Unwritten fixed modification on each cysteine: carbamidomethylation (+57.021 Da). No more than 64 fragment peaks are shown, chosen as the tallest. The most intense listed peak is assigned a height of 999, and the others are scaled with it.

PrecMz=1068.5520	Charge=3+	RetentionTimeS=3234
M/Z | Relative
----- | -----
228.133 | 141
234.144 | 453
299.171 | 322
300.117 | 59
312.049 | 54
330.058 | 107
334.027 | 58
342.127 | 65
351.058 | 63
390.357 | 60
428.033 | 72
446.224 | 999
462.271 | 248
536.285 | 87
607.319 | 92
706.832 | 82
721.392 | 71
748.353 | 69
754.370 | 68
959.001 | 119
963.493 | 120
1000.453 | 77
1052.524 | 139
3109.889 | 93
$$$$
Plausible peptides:
1) LNAMYQAAHHQFVASALAVKAGHDIIPDSK (low)
Assigned peaks:
y2 +SK	234.144
y4 +PD	446.224
y10	1052.524
b2 +LN	228.133
b3 +A	299.171
b12++	706.832
y9-H2O	963.493
PDS internal	300.117

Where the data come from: Proteomics-type runs of Bacillus samples. Proteolytic enzyme: trypsin.